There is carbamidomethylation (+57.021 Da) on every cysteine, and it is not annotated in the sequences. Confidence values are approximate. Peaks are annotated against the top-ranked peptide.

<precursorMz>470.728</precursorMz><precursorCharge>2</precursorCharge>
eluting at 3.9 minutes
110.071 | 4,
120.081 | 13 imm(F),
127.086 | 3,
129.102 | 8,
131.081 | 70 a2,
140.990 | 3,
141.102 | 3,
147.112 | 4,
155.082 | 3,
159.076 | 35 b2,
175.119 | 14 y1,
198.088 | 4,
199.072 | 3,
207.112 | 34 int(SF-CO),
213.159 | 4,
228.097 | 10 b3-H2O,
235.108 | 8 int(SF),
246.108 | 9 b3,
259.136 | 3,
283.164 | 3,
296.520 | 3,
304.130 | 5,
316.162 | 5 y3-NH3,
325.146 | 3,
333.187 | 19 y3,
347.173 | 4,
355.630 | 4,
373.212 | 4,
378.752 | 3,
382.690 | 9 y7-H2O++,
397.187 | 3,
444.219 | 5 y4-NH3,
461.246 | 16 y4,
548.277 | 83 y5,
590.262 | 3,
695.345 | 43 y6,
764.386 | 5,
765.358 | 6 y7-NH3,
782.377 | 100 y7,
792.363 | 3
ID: SASFSQGTR
Conf.: near certain, 99%
Mods: none
Molecular formula: C38H61N13O15
Calculated monoisotopic mass: 939.4410 Da
Matched intensity: 85%
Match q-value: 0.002
Neutral mass: 939.441 Da

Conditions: Digestion protease: trypsin. The measurements were made on Orbitrap Fusion Lumos.